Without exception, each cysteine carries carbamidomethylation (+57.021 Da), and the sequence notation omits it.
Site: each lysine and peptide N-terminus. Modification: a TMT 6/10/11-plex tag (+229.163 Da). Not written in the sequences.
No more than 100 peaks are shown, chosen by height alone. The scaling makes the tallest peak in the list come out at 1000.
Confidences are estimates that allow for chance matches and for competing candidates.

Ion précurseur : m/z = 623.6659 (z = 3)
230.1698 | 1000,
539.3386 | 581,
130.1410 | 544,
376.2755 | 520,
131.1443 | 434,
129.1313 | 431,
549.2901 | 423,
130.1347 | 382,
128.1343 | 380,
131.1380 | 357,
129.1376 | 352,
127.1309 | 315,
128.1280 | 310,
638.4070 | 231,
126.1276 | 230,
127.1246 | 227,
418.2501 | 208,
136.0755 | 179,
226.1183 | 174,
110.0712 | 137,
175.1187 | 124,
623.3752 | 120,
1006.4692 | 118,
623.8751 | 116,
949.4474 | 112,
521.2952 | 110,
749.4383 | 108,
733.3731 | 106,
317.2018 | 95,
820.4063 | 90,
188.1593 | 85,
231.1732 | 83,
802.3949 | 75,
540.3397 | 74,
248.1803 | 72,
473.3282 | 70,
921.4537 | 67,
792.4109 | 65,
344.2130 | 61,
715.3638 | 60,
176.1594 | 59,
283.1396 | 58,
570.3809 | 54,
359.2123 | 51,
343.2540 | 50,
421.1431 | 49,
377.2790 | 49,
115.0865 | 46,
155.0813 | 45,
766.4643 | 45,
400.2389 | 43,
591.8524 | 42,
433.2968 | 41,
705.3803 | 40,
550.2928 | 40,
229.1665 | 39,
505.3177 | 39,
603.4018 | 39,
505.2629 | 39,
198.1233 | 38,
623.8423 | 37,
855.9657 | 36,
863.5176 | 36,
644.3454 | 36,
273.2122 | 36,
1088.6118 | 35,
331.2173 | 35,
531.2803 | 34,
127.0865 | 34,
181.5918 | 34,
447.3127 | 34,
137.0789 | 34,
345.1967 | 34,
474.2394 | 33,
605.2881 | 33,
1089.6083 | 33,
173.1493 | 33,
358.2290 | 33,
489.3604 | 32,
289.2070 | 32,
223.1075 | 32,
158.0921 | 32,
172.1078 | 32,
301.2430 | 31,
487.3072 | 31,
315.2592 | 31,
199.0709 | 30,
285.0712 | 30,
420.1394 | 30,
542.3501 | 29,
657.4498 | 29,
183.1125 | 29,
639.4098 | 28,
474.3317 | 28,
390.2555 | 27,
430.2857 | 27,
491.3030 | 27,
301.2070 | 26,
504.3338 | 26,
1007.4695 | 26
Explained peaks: 376.2755: y1 | 539.3386: y2 | 638.4070: y3 | 766.4643: y4 | 863.5176: y5 | 317.2018: b1 | 418.2501: b2 | 549.2901: b3 | 733.3731: b5 | 820.4063: b6 | 949.4474: b7 | 1006.4692: b8 | 749.4383: y4-NH3 | 400.2389: b2-H2O | 531.2803: b3-H2O | 715.3638: b5-H2O | 802.3949: b6-H2O | 289.2070: a1 | 390.2555: a2 | 521.2952: a3 | 705.3803: a5 | 792.4109: a6 | 921.4537: a7 | 127.0865: GP-CO internal | 155.0813: GP internal | 198.1233: PQ-CO internal | 226.1183: PQ internal | 283.1396: GPQ internal | 136.0755: imm Y | 230.1698: tag ion | 126.1276: tag reporter | 127.1246: tag reporter | 127.1309: tag reporter | 128.1280: tag reporter | 128.1343: tag reporter | 129.1313: tag reporter | 129.1376: tag reporter | 130.1347: tag reporter | 130.1410: tag reporter | 131.1380: tag reporter | 131.1443: tag reporter | 137.0789: imm Y isotope | 231.1732: tag ion isotope | 377.2790: y1 isotope | 540.3397: y2 isotope | 550.2928: b3 isotope | 639.4098: y3 isotope | 1007.4695: b8 isotope
Proposed sequence: STMPSSEGPQVYK
How sure: near certain
Modified residues: only the fixed ones
Chemical formula: C76[13C]8H135N17[15N]2O26S
Calculated mass: 1867.9755 Da
Precursor error: +0.2 ppm
Matched intensity: 79%
Backbone bonds with an ion: 11 of 12
Neutral mass: 1867.976 Da
Residues whose order the peaks leave open: P4-S5

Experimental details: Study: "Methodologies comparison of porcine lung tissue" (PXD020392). Sample: Sus scrofa domesticus. Recorded for this sample: material: lung tissue; tmt mix: control and hydrogen sulfide inhalation lung samples; fraction: fraction 4. The protein sample was treated with trypsin for digestion. Note that the data were acquired on Orbitrap Fusion Lumos with HCD fragmentation.